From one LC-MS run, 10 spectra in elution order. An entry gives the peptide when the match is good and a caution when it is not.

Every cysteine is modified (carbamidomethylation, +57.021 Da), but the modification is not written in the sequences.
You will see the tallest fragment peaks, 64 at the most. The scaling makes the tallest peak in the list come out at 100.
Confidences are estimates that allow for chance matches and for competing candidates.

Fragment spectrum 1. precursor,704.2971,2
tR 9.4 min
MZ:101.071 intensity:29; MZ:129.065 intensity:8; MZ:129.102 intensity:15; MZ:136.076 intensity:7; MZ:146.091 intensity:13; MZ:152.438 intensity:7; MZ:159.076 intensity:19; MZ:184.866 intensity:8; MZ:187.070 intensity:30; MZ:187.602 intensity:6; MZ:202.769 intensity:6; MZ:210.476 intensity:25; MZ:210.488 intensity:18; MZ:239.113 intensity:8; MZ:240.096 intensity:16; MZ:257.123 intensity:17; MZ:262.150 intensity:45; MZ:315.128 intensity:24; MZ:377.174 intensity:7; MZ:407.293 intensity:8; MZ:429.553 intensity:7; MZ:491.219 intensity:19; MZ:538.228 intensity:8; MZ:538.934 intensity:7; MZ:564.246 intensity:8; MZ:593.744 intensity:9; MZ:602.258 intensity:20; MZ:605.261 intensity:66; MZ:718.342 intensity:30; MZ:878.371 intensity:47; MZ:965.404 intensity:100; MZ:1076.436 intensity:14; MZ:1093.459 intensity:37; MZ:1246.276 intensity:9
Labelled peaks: nothing assigned
Leading candidate: no confident match

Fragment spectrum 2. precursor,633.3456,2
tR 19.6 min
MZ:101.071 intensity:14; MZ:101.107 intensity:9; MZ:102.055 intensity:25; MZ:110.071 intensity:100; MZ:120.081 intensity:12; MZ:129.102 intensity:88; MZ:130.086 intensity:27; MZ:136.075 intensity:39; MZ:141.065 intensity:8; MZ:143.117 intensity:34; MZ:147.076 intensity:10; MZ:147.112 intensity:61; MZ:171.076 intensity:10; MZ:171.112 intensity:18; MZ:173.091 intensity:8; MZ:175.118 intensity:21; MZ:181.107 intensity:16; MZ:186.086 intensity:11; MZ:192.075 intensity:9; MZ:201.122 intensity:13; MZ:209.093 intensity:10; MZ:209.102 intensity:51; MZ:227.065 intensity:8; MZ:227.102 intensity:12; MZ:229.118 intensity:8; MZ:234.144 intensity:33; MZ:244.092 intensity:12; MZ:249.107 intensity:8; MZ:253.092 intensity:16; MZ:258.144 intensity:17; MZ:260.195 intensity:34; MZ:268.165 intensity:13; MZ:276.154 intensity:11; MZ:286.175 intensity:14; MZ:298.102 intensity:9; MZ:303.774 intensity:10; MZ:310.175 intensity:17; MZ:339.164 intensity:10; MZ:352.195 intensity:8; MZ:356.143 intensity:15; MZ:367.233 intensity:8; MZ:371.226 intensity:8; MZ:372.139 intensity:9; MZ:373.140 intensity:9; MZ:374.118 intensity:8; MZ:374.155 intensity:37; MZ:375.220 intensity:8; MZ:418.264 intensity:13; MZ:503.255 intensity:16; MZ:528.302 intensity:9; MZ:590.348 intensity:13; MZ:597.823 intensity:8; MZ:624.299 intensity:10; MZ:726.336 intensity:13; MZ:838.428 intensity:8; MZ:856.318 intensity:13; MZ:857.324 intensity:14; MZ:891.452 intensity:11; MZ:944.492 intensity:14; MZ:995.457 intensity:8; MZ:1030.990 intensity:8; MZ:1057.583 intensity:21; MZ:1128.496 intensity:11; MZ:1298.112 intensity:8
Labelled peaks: 147.112 y1, 276.154 y2, 375.220 y3, 944.492 y8, 1057.583 y9, 597.823 y10++, 209.102 b2, 891.452 b8, 129.102 y1-H2O, 130.086 y1-NH3, 258.144 y2-H2O, 181.107 a2, 101.071 imm(Q), 101.107 imm(K), 102.055 imm(E), 110.071 imm(H)
Leading candidate: AHLEQQLAVEK
Match probability: 0.90
Error: -0.7 ppm
Matched intensity: 42%
Bond coverage: 6 of 10
From protein: TATA element modulatory factor-like (LOC116298890, A0A6P8IDA1)
Stretches of unproven order: E4-A8

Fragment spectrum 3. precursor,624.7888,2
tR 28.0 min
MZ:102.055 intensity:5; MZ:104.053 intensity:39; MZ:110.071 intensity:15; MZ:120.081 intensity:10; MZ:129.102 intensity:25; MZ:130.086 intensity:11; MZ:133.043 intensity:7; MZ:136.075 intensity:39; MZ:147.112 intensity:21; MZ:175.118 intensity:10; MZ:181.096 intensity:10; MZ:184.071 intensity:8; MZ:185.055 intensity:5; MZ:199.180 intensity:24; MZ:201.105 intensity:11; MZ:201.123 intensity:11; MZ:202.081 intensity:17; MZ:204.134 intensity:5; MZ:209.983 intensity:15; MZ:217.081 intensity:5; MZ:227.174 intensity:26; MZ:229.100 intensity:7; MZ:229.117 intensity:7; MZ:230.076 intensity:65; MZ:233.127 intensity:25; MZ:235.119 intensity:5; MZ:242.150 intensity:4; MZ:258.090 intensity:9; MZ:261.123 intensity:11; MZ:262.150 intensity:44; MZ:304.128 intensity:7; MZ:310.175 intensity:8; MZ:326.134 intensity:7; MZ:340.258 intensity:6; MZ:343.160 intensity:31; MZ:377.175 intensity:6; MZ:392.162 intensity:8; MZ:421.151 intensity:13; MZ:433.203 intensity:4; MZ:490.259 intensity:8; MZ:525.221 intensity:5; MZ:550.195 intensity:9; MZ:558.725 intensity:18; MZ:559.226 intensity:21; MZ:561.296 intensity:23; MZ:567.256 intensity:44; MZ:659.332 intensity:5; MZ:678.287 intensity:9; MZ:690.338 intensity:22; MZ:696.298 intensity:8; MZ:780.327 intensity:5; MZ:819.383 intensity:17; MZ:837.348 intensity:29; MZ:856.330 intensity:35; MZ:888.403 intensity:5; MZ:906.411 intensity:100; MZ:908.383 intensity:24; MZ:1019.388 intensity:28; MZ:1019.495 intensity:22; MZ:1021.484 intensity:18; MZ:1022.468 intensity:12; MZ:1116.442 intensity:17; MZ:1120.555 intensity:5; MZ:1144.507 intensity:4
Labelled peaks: 147.112 y1, 561.296 y4, 690.338 y5, 819.383 y6, 129.102 y1-H2O, 130.086 y1-NH3, 102.055 imm(E)
Leading candidate: KGDEEEEERK
Match probability: 0.80
Alternatives: none of these 0.20

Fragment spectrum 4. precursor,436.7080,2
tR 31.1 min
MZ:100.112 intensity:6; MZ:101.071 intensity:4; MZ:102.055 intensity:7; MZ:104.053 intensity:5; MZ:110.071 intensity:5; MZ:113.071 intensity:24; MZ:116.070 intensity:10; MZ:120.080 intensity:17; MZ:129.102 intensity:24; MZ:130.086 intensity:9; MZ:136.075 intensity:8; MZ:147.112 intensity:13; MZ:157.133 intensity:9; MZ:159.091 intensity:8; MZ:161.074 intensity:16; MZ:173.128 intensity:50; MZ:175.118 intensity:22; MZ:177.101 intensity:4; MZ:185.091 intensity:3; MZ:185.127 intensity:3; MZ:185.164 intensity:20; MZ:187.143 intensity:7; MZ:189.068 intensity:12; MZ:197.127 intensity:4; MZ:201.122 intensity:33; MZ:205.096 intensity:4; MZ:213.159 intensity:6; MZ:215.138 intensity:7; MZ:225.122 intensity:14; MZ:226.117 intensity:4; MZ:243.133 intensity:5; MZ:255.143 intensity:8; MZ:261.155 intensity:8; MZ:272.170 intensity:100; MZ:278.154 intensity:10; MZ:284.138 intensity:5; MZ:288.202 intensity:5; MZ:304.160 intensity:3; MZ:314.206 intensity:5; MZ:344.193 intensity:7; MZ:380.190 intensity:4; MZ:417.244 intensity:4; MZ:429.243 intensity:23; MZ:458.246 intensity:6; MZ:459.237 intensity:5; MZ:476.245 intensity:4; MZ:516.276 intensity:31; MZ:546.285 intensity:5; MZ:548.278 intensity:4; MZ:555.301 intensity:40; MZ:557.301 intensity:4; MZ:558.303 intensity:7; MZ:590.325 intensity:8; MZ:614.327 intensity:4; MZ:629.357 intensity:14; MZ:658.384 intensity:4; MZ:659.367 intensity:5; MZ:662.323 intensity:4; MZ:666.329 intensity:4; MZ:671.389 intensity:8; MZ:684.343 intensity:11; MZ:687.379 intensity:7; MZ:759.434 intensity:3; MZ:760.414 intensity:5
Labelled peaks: 175.118 y1, 272.170 y2, 458.246 y3, 555.301 y4, 278.154 y4++, 684.343 y5, 189.068 b2, 255.143 y2-NH3, 666.329 y5-H2O, 161.074 a2, 102.055 imm(E), 104.053 imm(M), 159.091 imm(W)
Leading candidate: GMEPWPR
Match probability: 0.85
Alternatives: none of these 0.15
Error: +0.4 ppm
Matched intensity: 34%
Bond coverage: 5 of 6
From protein: Myosin-9-like (LOC116295300, A0A6P8I228)
Stretches of unproven order: G1-M2

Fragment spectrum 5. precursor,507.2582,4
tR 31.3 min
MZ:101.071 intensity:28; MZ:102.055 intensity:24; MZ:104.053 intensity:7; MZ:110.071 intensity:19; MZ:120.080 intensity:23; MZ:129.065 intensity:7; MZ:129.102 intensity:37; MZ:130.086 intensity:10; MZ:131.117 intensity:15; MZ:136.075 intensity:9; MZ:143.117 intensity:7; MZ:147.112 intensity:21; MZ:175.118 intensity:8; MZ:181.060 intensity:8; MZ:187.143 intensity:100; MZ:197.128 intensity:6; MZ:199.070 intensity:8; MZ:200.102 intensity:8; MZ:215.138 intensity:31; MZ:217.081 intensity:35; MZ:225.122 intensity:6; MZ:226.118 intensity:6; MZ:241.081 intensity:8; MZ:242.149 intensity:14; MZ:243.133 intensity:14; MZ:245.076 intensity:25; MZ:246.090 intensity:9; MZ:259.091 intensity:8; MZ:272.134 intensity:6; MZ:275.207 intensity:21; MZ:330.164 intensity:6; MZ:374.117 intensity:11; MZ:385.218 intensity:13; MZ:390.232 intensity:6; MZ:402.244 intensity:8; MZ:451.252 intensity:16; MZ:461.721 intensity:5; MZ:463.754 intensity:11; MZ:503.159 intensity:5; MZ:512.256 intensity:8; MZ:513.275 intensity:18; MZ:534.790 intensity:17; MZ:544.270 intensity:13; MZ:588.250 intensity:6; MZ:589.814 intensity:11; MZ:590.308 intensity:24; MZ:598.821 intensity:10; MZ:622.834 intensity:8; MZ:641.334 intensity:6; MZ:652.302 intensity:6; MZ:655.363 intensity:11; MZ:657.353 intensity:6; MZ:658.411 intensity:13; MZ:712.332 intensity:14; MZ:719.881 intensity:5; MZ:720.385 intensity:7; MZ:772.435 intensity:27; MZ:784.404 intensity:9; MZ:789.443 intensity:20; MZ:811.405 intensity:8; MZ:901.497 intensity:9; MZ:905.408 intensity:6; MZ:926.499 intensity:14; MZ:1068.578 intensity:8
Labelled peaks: nothing assigned
Leading candidate: no confident match

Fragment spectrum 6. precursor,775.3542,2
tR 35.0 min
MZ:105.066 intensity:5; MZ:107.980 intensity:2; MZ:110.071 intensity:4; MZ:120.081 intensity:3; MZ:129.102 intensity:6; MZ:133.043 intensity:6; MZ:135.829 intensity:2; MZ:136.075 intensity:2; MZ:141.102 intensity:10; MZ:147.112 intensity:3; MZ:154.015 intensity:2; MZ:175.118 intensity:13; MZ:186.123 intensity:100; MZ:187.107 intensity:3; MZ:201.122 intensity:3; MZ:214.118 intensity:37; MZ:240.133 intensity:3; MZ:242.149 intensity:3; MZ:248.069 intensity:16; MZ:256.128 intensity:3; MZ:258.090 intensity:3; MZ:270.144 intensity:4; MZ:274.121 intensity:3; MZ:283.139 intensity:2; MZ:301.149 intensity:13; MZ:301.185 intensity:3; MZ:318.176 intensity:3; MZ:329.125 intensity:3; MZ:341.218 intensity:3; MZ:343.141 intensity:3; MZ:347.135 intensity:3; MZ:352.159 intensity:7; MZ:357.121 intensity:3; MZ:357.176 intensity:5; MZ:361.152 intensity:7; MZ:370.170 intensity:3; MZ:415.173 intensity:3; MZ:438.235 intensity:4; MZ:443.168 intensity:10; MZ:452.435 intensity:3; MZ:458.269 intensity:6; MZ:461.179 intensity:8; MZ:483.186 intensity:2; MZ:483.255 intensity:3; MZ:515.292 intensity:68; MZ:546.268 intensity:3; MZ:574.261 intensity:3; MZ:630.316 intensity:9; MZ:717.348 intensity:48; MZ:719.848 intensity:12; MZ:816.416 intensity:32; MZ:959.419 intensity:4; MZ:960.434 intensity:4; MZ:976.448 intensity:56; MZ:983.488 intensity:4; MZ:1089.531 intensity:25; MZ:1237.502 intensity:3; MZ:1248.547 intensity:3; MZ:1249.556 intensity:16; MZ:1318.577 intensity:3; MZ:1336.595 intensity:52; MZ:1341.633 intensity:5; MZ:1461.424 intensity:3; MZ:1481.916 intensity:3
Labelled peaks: nothing assigned
Leading candidate: no confident match

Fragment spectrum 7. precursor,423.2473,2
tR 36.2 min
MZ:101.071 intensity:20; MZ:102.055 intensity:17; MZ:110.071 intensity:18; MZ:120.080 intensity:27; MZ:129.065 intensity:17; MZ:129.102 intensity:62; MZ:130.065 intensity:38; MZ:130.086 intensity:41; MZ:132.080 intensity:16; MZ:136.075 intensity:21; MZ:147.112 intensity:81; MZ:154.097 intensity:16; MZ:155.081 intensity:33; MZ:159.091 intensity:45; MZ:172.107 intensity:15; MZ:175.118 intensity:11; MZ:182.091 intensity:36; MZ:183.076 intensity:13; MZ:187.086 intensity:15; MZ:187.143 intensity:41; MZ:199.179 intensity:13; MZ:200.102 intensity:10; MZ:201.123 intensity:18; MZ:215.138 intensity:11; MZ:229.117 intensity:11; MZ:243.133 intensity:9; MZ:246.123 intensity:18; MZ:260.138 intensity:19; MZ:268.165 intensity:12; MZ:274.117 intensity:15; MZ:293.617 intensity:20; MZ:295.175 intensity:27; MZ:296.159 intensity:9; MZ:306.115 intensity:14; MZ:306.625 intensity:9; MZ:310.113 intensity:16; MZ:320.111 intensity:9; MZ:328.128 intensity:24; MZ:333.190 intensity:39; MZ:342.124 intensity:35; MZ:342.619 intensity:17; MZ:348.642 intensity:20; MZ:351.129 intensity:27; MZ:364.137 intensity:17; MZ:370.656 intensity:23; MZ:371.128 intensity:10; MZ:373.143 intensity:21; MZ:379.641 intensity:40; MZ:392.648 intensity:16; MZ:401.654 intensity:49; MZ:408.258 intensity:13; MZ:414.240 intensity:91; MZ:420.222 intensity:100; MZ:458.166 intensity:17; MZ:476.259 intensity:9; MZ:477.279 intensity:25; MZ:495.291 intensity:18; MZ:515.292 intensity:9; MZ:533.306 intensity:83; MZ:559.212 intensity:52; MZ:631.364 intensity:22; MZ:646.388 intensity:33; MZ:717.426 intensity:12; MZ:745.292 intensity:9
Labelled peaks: 147.112 y1, 333.190 y2, 420.222 y3, 533.306 y4, 646.388 y5, 717.426 y6, 200.102 b2, 129.102 y1-H2O, 130.086 y1-NH3, 515.292 y4-H2O, 182.091 b2-H2O, 183.076 b2-NH3, 295.175 b3-H2O, 296.159 b3-NH3, 408.258 b4-H2O, 495.291 b5-H2O, 101.071 a1, 172.107 a2, 414.240 prec-H2O++, 201.123 internal-IS, 246.123 internal-SW-CO, 274.117 internal-SW, 159.091 imm(W)
Leading candidate: QAIISWK
Match probability: 0.98
Error: -0.8 ppm
Matched intensity: 49%
Bond coverage: 6 of 6
From protein: Uncharacterized protein LOC116296138 (LOC116296138, A0A6P8HU84)
Stretches of unproven order: none

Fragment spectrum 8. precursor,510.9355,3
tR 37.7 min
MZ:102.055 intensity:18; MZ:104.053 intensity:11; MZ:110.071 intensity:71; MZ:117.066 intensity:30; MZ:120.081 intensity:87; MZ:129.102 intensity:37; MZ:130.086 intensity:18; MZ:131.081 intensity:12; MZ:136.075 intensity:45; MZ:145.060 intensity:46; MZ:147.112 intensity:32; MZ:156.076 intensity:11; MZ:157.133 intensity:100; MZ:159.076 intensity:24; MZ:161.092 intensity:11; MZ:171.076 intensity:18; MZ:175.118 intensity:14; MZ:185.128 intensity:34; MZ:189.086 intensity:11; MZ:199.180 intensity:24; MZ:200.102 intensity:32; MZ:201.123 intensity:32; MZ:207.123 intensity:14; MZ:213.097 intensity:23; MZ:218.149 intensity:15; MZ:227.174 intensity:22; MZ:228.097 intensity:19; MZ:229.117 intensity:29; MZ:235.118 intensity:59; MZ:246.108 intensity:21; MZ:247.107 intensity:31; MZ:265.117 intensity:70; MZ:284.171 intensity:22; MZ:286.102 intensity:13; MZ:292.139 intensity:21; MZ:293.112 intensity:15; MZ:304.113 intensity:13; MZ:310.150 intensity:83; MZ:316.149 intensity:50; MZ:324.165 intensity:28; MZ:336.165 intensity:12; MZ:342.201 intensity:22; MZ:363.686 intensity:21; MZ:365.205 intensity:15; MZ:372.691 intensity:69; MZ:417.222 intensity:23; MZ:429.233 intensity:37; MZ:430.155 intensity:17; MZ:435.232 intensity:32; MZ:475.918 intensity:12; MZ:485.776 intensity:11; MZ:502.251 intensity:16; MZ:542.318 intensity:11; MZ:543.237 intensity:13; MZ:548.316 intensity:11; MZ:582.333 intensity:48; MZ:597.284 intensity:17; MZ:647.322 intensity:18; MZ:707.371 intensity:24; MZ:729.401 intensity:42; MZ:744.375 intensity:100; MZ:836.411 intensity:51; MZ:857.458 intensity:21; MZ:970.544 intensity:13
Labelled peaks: nothing assigned
Leading candidate: none found

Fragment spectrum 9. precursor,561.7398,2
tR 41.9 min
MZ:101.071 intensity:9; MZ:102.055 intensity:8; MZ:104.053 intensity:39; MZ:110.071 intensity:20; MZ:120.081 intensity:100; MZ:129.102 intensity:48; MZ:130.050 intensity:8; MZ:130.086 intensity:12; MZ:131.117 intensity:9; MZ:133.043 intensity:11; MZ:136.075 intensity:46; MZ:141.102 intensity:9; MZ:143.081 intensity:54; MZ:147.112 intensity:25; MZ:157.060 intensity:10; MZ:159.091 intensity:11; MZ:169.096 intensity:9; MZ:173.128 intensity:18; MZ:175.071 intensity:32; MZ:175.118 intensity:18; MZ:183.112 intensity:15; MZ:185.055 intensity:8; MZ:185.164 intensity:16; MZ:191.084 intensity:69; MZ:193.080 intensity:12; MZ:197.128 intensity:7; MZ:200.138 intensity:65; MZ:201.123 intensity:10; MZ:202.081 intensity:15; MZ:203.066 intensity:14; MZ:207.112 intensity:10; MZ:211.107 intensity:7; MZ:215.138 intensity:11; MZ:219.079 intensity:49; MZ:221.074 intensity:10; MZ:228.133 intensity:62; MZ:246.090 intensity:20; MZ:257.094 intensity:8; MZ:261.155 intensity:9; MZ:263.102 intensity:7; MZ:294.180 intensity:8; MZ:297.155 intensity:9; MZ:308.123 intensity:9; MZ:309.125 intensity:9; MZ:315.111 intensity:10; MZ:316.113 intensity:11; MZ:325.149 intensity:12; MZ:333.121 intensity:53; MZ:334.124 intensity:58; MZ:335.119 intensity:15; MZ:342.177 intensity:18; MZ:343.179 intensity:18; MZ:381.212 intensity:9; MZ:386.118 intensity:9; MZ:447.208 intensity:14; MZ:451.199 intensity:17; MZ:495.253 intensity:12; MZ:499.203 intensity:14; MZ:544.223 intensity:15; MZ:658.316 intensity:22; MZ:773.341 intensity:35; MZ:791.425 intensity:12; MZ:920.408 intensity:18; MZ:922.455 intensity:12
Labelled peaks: 147.112 y1, 294.180 y2, 381.212 y3, 495.253 y4, 658.316 y5, 773.341 y6, 920.408 y7, 203.066 b2, 129.102 y1-H2O, 130.086 y1-NH3, 185.055 b2-H2O, 175.071 a2, 120.081 imm(F), 136.075 imm(Y)
Leading candidate: DSFDYNSFK
Match probability: 0.99
Error: -1.3 ppm
Matched intensity: 29%
Bond coverage: 7 of 8
From protein: Uncharacterized protein LOC116288820 (LOC116288820, A0A6P8H8G8)
Stretches of unproven order: D1-S2

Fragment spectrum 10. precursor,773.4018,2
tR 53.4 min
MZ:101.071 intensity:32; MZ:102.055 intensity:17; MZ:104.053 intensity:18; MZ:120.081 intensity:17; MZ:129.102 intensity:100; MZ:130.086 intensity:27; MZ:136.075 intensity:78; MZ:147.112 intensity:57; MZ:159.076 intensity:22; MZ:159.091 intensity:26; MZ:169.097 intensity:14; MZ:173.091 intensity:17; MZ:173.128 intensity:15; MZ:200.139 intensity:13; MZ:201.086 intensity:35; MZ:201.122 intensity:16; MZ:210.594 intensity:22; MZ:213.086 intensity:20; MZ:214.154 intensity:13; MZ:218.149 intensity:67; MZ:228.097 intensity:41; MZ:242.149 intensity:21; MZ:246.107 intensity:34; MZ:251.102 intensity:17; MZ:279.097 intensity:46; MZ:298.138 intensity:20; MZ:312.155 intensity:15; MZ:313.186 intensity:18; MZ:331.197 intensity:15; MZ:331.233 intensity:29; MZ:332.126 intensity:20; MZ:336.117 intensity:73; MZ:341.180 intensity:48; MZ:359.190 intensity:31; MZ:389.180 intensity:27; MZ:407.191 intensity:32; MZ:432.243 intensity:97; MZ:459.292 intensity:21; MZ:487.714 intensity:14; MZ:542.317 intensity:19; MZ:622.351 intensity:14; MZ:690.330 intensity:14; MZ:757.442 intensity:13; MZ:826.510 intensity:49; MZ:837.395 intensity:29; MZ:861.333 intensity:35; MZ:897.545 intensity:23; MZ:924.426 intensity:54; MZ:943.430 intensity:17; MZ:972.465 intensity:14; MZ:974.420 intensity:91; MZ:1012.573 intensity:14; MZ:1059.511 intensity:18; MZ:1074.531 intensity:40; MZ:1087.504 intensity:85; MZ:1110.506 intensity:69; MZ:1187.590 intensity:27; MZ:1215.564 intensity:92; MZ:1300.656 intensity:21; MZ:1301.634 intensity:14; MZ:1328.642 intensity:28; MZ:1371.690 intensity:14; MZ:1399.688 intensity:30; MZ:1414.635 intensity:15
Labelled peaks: nothing assigned
Leading candidate: no reliable match

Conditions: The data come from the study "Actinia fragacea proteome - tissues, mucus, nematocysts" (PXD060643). The biological material was derived from Actinia fragacea. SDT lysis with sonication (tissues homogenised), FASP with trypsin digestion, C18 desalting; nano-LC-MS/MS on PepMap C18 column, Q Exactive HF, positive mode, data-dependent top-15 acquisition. Sample details: extract: SDT buffer protein extract, trypsin digest. The proteins had been digested by trypsin. Recorded on Q Exactive HF.